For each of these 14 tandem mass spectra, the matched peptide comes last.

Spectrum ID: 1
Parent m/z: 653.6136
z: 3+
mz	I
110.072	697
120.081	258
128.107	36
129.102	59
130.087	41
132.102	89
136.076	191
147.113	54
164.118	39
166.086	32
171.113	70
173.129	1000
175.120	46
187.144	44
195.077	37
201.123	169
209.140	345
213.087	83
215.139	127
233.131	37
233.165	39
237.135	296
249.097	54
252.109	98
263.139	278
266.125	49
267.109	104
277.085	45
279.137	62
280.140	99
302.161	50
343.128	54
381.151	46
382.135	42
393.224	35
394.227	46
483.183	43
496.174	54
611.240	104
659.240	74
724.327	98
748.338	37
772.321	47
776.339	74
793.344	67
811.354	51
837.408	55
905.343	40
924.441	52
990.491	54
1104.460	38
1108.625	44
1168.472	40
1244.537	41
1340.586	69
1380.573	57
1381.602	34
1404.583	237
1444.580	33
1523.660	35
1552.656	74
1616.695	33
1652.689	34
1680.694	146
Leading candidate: HVM[Oxidation]EYNDLRDDFEM[Oxidation]L (highly likely, 90%)
Elemental formula: C83H123N21O30S2; Calculated mass: 1957.8186 Da; Intensity explained: 40%
Peaks accounted for: 132.102 (y1) | 279.137 (y2) | 237.135 (b2) | 905.343 (b7) | 1404.583 (b11) | 1680.694 (b13) | 215.139 (y2-CH4SO) | 990.491 (y8-CH4SO) | 1340.586 (b11-CH4SO) | 1616.695 (b13-CH4SO) | 209.140 (a2) | 110.072 (imm(H)) | 120.081 (imm(F)) | 136.076 (imm(Y))

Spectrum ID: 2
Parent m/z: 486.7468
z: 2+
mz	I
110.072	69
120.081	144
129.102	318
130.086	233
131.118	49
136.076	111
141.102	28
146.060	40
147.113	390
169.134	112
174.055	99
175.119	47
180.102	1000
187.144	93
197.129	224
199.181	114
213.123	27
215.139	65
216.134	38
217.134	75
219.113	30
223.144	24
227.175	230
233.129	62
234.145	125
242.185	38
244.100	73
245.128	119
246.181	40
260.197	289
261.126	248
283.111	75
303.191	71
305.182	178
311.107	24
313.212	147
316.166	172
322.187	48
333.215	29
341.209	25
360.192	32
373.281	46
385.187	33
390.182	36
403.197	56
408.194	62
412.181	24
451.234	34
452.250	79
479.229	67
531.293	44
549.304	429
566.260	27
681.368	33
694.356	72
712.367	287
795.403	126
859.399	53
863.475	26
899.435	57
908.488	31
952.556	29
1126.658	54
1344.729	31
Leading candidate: LM[Oxidation]YPFASK (almost certain, 99%)
Elemental formula: C46H69N9O12S; Calculated mass: 971.4786 Da; Intensity explained: 50%
Peaks accounted for: 147.113 (y1) | 234.145 (y2) | 305.182 (y3) | 452.250 (y4) | 549.304 (y5) | 712.367 (y6) | 859.399 (y7) | 261.126 (b2) | 129.102 (y1-H2O) | 130.086 (y1-NH3) | 216.134 (y2-H2O) | 531.293 (y5-H2O) | 694.356 (y6-H2O) | 795.403 (y7-CH4SO) | 197.129 (b2-CH4SO) | 360.192 (b3-CH4SO) | 233.129 (a2) | 316.166 (int PFA) | 403.197 (int PFAS) | 408.194 (int YPF) | 479.229 (int YPFA) | 120.081 (imm(F)) | 136.076 (imm(Y))

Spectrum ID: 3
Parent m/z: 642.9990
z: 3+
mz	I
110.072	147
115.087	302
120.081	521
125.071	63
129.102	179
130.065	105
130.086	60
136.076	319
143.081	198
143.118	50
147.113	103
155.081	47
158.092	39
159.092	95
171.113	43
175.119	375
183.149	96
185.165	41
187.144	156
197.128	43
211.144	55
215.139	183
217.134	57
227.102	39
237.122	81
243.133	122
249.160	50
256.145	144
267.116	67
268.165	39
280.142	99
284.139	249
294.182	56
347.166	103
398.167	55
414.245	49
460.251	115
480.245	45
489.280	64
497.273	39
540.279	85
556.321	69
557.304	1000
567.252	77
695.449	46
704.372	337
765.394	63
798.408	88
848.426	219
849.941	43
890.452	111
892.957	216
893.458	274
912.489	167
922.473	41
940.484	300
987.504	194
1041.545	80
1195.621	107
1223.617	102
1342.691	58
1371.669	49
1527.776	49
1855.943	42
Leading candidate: AASGLRPGTEPWFPLGDR (almost certain, 99%)
Elemental formula: C87H131N25O25; Calculated mass: 1925.9748 Da; Intensity explained: 68%
Peaks accounted for: 175.119 (y1) | 347.166 (y3) | 460.251 (y4) | 557.304 (y5) | 704.372 (y6) | 890.452 (y7) | 987.504 (y8) | 1371.669 (y12) | 1527.776 (y13) | 892.957 (y16++) | 1855.943 (y17) | 143.081 (b2) | 556.321 (b6) | 940.484 (b10) | 1223.617 (b12) | 158.092 (y1-NH3) | 540.279 (y5-NH3) | 125.071 (b2-H2O) | 922.473 (b10-H2O) | 115.087 (a2) | 912.489 (a10) | 1195.621 (a12) | 143.118 (int GL-CO) | 155.081 (int PG) | 171.113 (int GL) | 183.149 (int PL-CO) | 211.144 (int PL) | 227.102 (int EP) | 256.145 (int PW-CO) | 268.165 (int PLG) | 284.139 (int PW) | 414.245 (int SGLR) | 120.081 (imm(F)) | 159.092 (imm(W)) | 893.458 (y16++ isotope)

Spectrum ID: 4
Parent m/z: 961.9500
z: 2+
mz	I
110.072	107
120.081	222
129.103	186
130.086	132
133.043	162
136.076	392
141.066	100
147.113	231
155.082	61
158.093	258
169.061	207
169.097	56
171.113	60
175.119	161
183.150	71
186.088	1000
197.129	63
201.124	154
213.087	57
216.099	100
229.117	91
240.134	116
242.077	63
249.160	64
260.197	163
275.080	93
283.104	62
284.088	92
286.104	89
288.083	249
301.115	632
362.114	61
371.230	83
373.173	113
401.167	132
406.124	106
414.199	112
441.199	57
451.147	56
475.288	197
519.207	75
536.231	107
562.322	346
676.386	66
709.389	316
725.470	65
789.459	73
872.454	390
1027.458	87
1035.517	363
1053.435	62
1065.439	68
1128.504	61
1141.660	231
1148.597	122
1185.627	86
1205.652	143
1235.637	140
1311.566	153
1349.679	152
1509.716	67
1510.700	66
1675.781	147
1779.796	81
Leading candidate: NADLC[Carbamidomethyl]NSLYYFSSQIK (almost certain, 99%)
Elemental formula: C85H127N21O28S; Calculated mass: 1921.8880 Da; Intensity explained: 66%
Peaks accounted for: 147.113 (y1) | 260.197 (y2) | 475.288 (y4) | 562.322 (y5) | 709.389 (y6) | 872.454 (y7) | 1035.517 (y8) | 1148.597 (y9) | 1235.637 (y10) | 1349.679 (y11) | 1509.716 (y12) | 186.088 (b2) | 301.115 (b3) | 414.199 (b4) | 129.103 (y1-H2O) | 130.086 (y1-NH3) | 371.230 (y3-NH3) | 169.061 (b2-NH3) | 283.104 (b3-H2O) | 284.088 (b3-NH3) | 158.093 (a2) | 201.124 (int SL) | 216.099 (int SQ) | 229.117 (int DL) | 275.080 (int C[Carbamidomethyl]N) | 362.114 (int C[Carbamidomethyl]NS) | 120.081 (imm(F)) | 133.043 (imm(C(cam))) | 136.076 (imm(Y))

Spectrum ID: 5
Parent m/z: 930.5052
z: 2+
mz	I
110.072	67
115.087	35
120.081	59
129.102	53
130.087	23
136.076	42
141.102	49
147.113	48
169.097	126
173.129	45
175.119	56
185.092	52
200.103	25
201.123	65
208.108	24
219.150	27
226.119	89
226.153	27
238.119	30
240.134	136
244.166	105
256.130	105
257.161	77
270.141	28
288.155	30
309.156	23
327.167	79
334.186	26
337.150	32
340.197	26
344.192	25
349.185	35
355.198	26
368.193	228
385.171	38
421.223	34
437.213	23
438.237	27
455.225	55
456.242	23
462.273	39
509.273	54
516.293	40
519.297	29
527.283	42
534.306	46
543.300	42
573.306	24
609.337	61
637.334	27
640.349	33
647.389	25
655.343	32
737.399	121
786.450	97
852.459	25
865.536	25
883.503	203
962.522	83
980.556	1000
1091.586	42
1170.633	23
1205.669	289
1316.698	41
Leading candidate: SLSPAAQPQPPPGLFQPK (almost certain, 99%)
Elemental formula: C86H134N22O24; Calculated mass: 1858.9941 Da; Intensity explained: 77%
Peaks accounted for: 147.113 (y1) | 244.166 (y2) | 519.297 (y4) | 786.450 (y7) | 883.503 (y8) | 980.556 (y9) | 1205.669 (y11) | 201.123 (b2) | 288.155 (b3) | 456.242 (b5) | 527.283 (b6) | 655.343 (b7) | 129.102 (y1-H2O) | 130.087 (y1-NH3) | 226.153 (y2-H2O) | 355.198 (y3-NH3) | 1091.586 (y10-NH3) | 1316.698 (y12-NH3) | 270.141 (b3-H2O) | 438.237 (b5-H2O) | 509.273 (b6-H2O) | 637.334 (b7-H2O) | 173.129 (a2) | 141.102 (int PA-CO) | 169.097 (int PA) | 185.092 (int SP) | 200.103 (int AQ) | 226.119 (int QP) | 238.119 (int SPA-H2O) | 240.134 (int PAA) | 256.130 (int SPA) | 327.167 (int SPAA) | 349.185 (int PPPG) | 368.193 (int PAAQ) | 462.273 (int PPPGL) | 609.337 (int PPPGLF) | 640.349 (int PPGLFQ) | 120.081 (imm(F))

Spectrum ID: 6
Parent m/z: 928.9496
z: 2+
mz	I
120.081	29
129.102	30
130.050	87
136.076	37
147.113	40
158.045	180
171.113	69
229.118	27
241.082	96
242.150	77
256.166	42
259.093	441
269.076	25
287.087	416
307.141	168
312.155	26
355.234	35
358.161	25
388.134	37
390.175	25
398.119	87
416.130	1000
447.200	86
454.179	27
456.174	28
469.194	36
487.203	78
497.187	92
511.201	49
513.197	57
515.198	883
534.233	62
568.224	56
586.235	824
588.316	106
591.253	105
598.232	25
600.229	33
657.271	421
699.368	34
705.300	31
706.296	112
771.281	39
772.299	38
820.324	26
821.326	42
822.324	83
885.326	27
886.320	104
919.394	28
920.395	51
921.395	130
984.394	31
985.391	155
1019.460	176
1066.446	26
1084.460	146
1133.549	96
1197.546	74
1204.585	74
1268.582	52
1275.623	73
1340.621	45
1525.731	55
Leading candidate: VAAATGFEM[Oxidation]FEVPTGWK (highly likely, 90%)
Elemental formula: C86H125N19O25S; Calculated mass: 1855.8815 Da; Intensity explained: 5%
Peaks accounted for: 147.113 (y1) | 588.316 (y5) | 171.113 (b2) | 242.150 (b3) | 129.102 (y1-H2O) | 120.081 (imm(F))

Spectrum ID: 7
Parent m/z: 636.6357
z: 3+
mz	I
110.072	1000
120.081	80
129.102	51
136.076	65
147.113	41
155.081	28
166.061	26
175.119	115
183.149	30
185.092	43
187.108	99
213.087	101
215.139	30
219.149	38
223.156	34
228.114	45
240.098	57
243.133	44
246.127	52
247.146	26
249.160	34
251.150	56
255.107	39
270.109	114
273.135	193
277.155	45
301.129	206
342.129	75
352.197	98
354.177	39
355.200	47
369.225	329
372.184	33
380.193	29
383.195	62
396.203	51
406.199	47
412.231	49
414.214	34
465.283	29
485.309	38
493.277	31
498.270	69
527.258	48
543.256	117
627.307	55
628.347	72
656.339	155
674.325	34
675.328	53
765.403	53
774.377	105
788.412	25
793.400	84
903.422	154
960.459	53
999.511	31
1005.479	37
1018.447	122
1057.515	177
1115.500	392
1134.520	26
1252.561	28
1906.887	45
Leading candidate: HYLELHPDEFEEPPR (almost certain, 99%)
Elemental formula: C87H122N22O27; Calculated mass: 1906.8850 Da; Intensity explained: 76%
Peaks accounted for: 175.119 (y1) | 369.225 (y3) | 498.270 (y4) | 627.307 (y5) | 774.377 (y6) | 903.422 (y7) | 1018.447 (y8) | 1115.500 (y9) | 1252.561 (y10) | 301.129 (b2) | 414.214 (b3) | 543.256 (b4) | 656.339 (b5) | 793.400 (b6) | 1005.479 (b8) | 1134.520 (b9) | 352.197 (y3-NH3) | 674.325 (y11-H2O++) | 396.203 (b3-H2O) | 273.135 (a2) | 628.347 (a5) | 765.403 (a6) | 185.092 (int PD-CO) | 213.087 (int PD) | 215.139 (int LE-CO) | 223.156 (int LH-CO) | 243.133 (int LE) | 249.160 (int YL-CO) | 251.150 (int LH) | 277.155 (int YL) | 342.129 (int PDE) | 380.193 (int ELH) | 406.199 (int YLE) | 493.277 (int LELH) | 110.072 (imm(H)) | 120.081 (imm(F)) | 136.076 (imm(Y))

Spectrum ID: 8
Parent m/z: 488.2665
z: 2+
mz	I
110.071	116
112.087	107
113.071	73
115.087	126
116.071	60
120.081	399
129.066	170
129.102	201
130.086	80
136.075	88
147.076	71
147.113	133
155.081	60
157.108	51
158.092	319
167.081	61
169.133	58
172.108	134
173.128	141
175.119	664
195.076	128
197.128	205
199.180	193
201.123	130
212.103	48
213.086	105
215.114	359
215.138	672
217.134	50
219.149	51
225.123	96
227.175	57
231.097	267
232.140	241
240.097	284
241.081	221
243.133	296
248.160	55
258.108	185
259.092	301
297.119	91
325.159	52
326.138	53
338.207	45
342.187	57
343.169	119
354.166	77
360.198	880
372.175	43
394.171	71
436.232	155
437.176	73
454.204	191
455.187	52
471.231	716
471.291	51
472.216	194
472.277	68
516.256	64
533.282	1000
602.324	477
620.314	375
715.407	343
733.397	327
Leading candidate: ELLSPGFGR (almost certain, 99%)
Elemental formula: C44H70N12O13; Calculated mass: 974.5185 Da; Intensity explained: 41%
Peaks accounted for: 175.119 (y1) | 232.140 (y2) | 436.232 (y4) | 533.282 (y5) | 620.314 (y6) | 733.397 (y7) | 243.133 (b2) | 157.108 (y1-H2O) | 158.092 (y1-NH3) | 215.114 (y2-NH3) | 516.256 (y5-NH3) | 225.123 (b2-H2O) | 338.207 (b3-H2O) | 215.138 (a2) | 112.087 (imm(R-NH3)) | 120.081 (imm(F))

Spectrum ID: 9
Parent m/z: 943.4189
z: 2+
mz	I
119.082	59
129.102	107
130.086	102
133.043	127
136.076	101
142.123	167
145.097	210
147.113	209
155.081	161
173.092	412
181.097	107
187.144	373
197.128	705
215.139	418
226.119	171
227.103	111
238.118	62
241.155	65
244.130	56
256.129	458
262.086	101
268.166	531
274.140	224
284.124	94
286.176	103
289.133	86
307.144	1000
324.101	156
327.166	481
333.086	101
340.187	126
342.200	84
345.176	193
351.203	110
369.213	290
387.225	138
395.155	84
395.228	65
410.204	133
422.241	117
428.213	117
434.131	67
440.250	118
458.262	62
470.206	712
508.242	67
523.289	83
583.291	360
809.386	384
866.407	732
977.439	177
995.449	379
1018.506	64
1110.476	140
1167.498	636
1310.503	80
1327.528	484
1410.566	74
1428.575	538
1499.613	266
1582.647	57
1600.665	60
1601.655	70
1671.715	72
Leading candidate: ITATATC[Carbamidomethyl]GDEGPELYC[Carbamidomethyl]K (almost certain, 99%)
Elemental formula: C78H124N20O30S2; Calculated mass: 1884.8234 Da; Intensity explained: 86%
Peaks accounted for: 147.113 (y1) | 307.144 (y2) | 470.206 (y3) | 583.291 (y4) | 809.386 (y6) | 866.407 (y7) | 995.449 (y8) | 1110.476 (y9) | 1167.498 (y10) | 1327.528 (y11) | 1428.575 (y12) | 1499.613 (y13) | 1600.665 (y14) | 215.139 (b2) | 286.176 (b3) | 387.225 (b4) | 458.262 (b5) | 129.102 (y1-H2O) | 130.086 (y1-NH3) | 289.133 (y2-H2O) | 977.439 (y8-H2O) | 1310.503 (y11-NH3) | 1410.566 (y12-H2O) | 1582.647 (y14-H2O) | 197.128 (b2-H2O) | 268.166 (b3-H2O) | 369.213 (b4-H2O) | 440.250 (b5-H2O) | 187.144 (a2) | 145.097 (int TA-CO) | 155.081 (int GP) | 173.092 (int TA) | 226.119 (int ATA-H2O) | 227.103 (int PE) | 244.130 (int ATA) | 256.129 (int TAT-H2O) | 262.086 (int TC[Carbamidomethyl]) | 274.140 (int TAT) | 284.124 (int EGP) | 324.101 (int YC[Carbamidomethyl]) | 333.086 (int C[Carbamidomethyl]GD) | 340.187 (int PEL) | 345.176 (int TATA) | 434.131 (int TC[Carbamidomethyl]GD) | 133.043 (imm(C(cam))) | 136.076 (imm(Y)) | 1601.655 (y14 isotope)

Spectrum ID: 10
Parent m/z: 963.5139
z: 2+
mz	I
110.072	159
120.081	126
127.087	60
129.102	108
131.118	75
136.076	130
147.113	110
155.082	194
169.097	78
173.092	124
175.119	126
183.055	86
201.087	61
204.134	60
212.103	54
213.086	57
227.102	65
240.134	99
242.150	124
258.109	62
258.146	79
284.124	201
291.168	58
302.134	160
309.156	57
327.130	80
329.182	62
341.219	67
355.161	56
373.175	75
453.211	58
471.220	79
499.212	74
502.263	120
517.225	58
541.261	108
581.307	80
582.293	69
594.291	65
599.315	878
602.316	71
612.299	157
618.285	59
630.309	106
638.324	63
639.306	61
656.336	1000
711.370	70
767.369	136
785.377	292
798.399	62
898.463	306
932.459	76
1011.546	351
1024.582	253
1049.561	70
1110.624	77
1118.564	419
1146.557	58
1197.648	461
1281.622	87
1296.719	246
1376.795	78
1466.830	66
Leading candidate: ATEASGLVSVLLEGPPNSGK (almost certain, 99%)
Elemental formula: C83H140N22O30; Calculated mass: 1925.0106 Da; Intensity explained: 71%
Peaks accounted for: 147.113 (y1) | 204.134 (y2) | 291.168 (y3) | 502.263 (y5) | 599.315 (y6) | 656.336 (y7) | 785.377 (y8) | 898.463 (y9) | 1011.546 (y10) | 1110.624 (y11) | 1197.648 (y12) | 1296.719 (y13) | 1466.830 (y15) | 173.092 (b2) | 302.134 (b3) | 373.175 (b4) | 517.225 (b6) | 630.309 (b7) | 129.102 (y1-H2O) | 581.307 (y6-H2O) | 582.293 (y6-NH3) | 638.324 (y7-H2O) | 639.306 (y7-NH3) | 767.369 (y8-H2O) | 155.082 (b2-H2O) | 284.124 (b3-H2O) | 355.161 (b4-H2O) | 499.212 (b6-H2O) | 612.299 (b7-H2O) | 711.370 (b8-H2O) | 798.399 (b9-H2O) | 602.316 (a7) | 201.087 (int EA) | 212.103 (int PN) | 240.134 (int SGL-H2O) | 258.146 (int SGL) | 309.156 (int PPN) | 329.182 (int ASGL) | 453.211 (int PPNSG)

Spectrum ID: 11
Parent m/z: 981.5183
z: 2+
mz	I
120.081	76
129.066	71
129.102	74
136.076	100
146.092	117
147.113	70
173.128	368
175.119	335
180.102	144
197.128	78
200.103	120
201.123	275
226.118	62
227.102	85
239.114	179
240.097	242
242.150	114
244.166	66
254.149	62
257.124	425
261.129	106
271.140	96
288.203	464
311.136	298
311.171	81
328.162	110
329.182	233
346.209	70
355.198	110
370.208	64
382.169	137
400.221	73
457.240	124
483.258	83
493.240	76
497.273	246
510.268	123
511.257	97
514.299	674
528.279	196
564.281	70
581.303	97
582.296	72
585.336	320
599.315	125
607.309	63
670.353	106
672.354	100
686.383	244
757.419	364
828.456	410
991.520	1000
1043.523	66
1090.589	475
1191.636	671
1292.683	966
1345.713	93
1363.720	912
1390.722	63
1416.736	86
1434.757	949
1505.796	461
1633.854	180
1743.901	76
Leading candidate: SLQQAAATTVYAATAPELR (almost certain, 99%)
Elemental formula: C85H140N24O29; Calculated mass: 1961.0218 Da; Intensity explained: 82%
Peaks accounted for: 175.119 (y1) | 288.203 (y2) | 514.299 (y4) | 585.336 (y5) | 686.383 (y6) | 757.419 (y7) | 828.456 (y8) | 991.520 (y9) | 1090.589 (y10) | 1191.636 (y11) | 1292.683 (y12) | 1363.720 (y13) | 1434.757 (y14) | 1505.796 (y15) | 1633.854 (y16) | 201.123 (b2) | 329.182 (b3) | 457.240 (b4) | 528.279 (b5) | 599.315 (b6) | 670.353 (b7) | 400.221 (y3-NH3) | 497.273 (y4-NH3) | 1345.713 (y13-H2O) | 1416.736 (y14-H2O) | 1743.901 (y17-H2O) | 311.171 (b3-H2O) | 510.268 (b5-H2O) | 581.303 (b6-H2O) | 173.128 (a2) | 200.103 (int QA) | 227.102 (int PE) | 242.150 (int LQ) | 257.124 (int QQ) | 271.140 (int QAA) | 328.162 (int QQA) | 370.208 (int LQQ) | 136.076 (imm(Y))

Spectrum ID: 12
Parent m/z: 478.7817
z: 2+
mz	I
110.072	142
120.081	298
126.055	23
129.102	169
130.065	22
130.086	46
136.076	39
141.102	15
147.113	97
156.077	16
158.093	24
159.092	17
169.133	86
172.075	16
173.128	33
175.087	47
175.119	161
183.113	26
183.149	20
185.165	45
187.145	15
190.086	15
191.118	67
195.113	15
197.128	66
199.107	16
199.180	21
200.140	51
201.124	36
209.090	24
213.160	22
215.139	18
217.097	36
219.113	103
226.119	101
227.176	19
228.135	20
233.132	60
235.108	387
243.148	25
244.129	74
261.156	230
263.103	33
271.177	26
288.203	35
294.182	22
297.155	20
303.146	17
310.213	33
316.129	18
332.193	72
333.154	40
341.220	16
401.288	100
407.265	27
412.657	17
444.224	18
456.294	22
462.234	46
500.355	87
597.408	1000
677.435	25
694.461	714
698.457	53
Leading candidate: DFPPVIIR (almost certain, 99%)
Elemental formula: C46H73N11O11; Calculated mass: 955.5491 Da; Intensity explained: 62%
Peaks accounted for: 175.119 (y1) | 288.203 (y2) | 401.288 (y3) | 500.355 (y4) | 597.408 (y5) | 694.461 (y6) | 263.103 (b2) | 158.093 (y1-NH3) | 271.177 (y2-NH3) | 677.435 (y6-NH3) | 235.108 (a2) | 169.133 (int PV-CO) | 185.165 (int VI-CO) | 195.113 (int PP) | 197.128 (int PV) | 199.180 (int II-CO) | 213.160 (int VI) | 227.176 (int II) | 294.182 (int PPV) | 310.213 (int PVI) | 407.265 (int PPVI) | 120.081 (imm(F))

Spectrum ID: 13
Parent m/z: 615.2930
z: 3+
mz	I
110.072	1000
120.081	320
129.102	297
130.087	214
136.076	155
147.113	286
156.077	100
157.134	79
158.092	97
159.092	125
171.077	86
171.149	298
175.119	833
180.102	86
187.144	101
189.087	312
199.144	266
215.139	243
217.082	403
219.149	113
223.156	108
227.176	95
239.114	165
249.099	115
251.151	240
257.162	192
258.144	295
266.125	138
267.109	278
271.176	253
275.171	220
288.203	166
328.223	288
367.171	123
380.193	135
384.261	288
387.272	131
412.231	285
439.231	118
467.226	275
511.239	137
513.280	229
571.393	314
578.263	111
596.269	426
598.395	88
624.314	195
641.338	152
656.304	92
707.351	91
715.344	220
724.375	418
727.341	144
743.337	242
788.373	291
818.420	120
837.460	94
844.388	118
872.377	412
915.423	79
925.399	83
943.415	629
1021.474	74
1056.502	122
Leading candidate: SELHEFEALM[Oxidation]QTHQK (almost certain, 99%)
Elemental formula: C79H122N22O27S; Calculated mass: 1842.8570 Da; Intensity explained: 66%
Peaks accounted for: 147.113 (y1) | 275.171 (y2) | 412.231 (y3) | 513.280 (y4) | 641.338 (y5) | 788.373 (y6) | 217.082 (b2) | 467.226 (b4) | 596.269 (b5) | 743.337 (b6) | 872.377 (b7) | 943.415 (b8) | 1056.502 (b9) | 129.102 (y1-H2O) | 130.087 (y1-NH3) | 257.162 (y2-H2O) | 258.144 (y2-NH3) | 624.314 (y5-NH3) | 724.375 (y6-CH4SO) | 837.460 (y7-CH4SO) | 578.263 (b5-H2O) | 925.399 (b8-H2O) | 189.087 (a2) | 439.231 (a4) | 715.344 (a6) | 844.388 (a7) | 915.423 (a8) | 223.156 (int LH-CO) | 239.114 (int TH) | 249.099 (int HE-H2O) | 251.151 (int LH) | 266.125 (int HQ) | 267.109 (int HE) | 367.171 (int QTH) | 380.193 (int ELH) | 110.072 (imm(H)) | 120.081 (imm(F))

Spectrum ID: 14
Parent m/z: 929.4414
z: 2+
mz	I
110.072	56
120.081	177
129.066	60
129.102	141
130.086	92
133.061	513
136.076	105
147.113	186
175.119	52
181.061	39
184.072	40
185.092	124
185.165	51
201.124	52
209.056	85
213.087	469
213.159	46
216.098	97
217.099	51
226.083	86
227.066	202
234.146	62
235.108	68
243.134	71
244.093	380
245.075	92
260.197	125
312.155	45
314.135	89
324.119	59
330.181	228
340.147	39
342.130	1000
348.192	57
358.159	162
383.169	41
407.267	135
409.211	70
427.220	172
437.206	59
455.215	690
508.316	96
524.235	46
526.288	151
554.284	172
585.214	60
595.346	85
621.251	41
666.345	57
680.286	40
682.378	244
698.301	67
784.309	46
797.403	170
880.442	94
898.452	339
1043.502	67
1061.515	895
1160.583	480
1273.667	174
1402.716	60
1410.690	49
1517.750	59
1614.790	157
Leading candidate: DQPDELVYTDSSTFLK (almost certain, 99%)
Elemental formula: C82H124N18O31; Calculated mass: 1856.8680 Da; Intensity explained: 77%
Peaks accounted for: 147.113 (y1) | 260.197 (y2) | 407.267 (y3) | 508.316 (y4) | 595.346 (y5) | 682.378 (y6) | 797.403 (y7) | 898.452 (y8) | 1061.515 (y9) | 1160.583 (y10) | 1273.667 (y11) | 1402.716 (y12) | 1517.750 (y13) | 1614.790 (y14) | 244.093 (b2) | 585.214 (b5) | 698.301 (b6) | 129.102 (y1-H2O) | 130.086 (y1-NH3) | 880.442 (y8-H2O) | 1043.502 (y9-H2O) | 226.083 (b2-H2O) | 227.066 (b2-NH3) | 324.119 (b3-NH3) | 680.286 (b6-H2O) | 216.098 (a2) | 185.092 (int PD-CO) | 185.165 (int LV-CO) | 213.087 (int PD) | 213.159 (int LV) | 243.134 (int EL) | 245.075 (int DE) | 342.130 (int PDE) | 358.159 (int DEL) | 455.215 (int PDEL) | 554.284 (int PDELV) | 120.081 (imm(F)) | 136.076 (imm(Y))

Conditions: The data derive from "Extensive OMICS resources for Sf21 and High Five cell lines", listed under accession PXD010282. The study's record names Spodoptera frugiperda and Trichoplusia ni. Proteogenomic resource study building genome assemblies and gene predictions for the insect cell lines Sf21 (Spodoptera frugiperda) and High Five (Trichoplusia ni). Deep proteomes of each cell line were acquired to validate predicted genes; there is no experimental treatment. Protease: trypsin. Fragment m/z values are singly charged equivalents where a charge could be assigned, and as recorded otherwise.